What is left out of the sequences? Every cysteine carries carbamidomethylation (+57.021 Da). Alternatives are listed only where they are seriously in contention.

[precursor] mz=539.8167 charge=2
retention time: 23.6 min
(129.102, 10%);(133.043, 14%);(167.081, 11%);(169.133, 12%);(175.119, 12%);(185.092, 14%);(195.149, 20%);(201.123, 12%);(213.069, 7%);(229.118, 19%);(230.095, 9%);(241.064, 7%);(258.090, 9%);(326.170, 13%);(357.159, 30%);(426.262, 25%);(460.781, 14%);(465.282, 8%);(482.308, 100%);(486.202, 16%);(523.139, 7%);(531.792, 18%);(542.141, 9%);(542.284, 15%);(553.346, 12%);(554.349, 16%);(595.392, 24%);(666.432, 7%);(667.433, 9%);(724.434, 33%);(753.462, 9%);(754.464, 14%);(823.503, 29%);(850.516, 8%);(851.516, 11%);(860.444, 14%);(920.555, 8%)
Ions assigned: y1 (175.12), y4 (482.31), y5 (553.35), y6 (666.43), y7 (753.46), y8 (850.52), b2 (229.12), b3 (326.17), y4-NH3 (465.28), a2 (201.12)
Peptide call: IDPSLAPLPR
Confidence: near certain
Error: +0.6 ppm; Share of listed intensity explained: 33%; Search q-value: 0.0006; Observed mass: 1077.619 Da; Order taken from the database: I1-D2, P7-P9
Probable co-eluting peptide: CPVEIPPIR, 2+, precursor 540.80. Ions: b2 (258.09), b3 (357.16), b4 (486.20), y5 (595.39), y6 (724.43), y7 (823.50), y8 (920.56)

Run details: The sample: material: biological traces on historical clothing; extract: SDS-PAGE single band, trypsin digest. Protease for the digest: trypsin. Instrument for these spectra: Orbitrap Astral.